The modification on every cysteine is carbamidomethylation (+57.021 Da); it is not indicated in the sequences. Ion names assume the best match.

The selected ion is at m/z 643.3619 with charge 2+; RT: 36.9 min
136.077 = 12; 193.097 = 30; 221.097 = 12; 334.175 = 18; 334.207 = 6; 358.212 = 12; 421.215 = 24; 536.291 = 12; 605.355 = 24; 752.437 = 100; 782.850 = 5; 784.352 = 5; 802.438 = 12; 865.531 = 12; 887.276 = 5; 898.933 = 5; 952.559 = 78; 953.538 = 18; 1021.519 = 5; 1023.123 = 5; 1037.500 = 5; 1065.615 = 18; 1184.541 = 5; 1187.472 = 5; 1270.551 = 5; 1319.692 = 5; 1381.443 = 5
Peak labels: 136.077: immonium Y | 193.097: a2 | 334.175: b3 | 358.212: internal LFP | 421.215: b4 | 605.355: y5 | 752.437: y6 | 865.531: y7 | 952.559: y8 | 1065.615: y9
Peptide call: GYISLFPFITK
Confidence in the match: very likely
Molecular formula: C65H96N12O15
Intensity explained: 73%
Bond coverage: 5 of 10
Residues whose order the peaks leave open: G1-Y2, P7-K11

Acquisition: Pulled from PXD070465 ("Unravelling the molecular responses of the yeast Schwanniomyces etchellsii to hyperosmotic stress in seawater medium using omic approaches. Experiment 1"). Sample details: organism: Schwanniomyces etchellsii; strain: CECT 11406; material: yeast cells. enzyme=trypsin. Recorded on TripleTOF 6600+.